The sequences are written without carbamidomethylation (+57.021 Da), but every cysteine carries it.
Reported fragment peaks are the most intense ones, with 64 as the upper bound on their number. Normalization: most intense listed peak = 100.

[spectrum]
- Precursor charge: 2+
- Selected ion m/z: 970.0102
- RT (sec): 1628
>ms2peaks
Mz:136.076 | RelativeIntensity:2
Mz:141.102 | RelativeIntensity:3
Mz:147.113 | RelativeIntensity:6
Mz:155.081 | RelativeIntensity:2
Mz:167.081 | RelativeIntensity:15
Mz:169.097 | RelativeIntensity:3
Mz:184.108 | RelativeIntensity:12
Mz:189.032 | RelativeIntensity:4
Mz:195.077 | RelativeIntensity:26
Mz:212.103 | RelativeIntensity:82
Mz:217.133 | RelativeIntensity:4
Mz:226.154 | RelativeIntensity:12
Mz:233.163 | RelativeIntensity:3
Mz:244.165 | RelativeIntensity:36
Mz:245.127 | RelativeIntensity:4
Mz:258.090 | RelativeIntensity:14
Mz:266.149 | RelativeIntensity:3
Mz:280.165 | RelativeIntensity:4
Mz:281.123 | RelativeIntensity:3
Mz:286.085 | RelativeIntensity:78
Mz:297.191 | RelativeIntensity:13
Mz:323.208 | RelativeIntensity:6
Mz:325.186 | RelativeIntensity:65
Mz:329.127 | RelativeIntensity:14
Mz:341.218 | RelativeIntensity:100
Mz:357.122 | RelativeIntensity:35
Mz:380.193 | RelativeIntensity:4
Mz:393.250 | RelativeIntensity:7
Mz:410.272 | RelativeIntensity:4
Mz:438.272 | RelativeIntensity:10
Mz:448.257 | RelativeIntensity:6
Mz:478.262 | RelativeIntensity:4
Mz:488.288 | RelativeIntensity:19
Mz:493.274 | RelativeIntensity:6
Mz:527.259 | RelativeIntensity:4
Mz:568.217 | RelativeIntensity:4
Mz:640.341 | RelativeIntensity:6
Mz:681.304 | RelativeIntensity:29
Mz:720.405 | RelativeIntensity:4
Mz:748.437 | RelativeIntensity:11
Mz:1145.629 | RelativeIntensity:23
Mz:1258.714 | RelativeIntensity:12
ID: [Formyl]-CPAPNLLGGPSVFIFPPK - 90%
Chemical formula: C92H139N21O23S; Calculated mass: 1938.0073 Da; Bonds covered: 11 of 17; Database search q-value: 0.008; Measured neutral mass: 1938.006 Da
Marked peaks: [(147.11, "y1"), (244.17, "y2"), (341.22, "y3"), (488.29, "y4"), (748.44, "y6"), (1145.63, "y11"), (1258.71, "y12"), (189.03, "b1"), (286.09, "b2"), (357.12, "b3"), (568.22, "b5"), (681.30, "b6"), (226.15, "y2-H2O"), (323.21, "y3-H2O"), (258.09, "a2"), (329.13, "a3"), (141.10, "internal-PA-CO"), (155.08, "internal-GP"), (169.10, "internal-PA"), (184.11, "internal-PN-CO"), (212.10, "internal-PN"), (217.13, "internal-FP-CO"), (245.13, "internal-FP"), (266.15, "internal-PAP"), (325.19, "internal-PNL"), (380.19, "internal-PAPN"), (438.27, "internal-PNLL"), (493.27, "internal-PAPNL")]

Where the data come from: Sampled organism(s): Homo sapiens. Conditions of this sample: strain: MCF-7; material: nuclear extract; extract: immunoprecipitate. Proteolysis: trypsin. MS/MS on Q Exactive, fragmentation by HCD.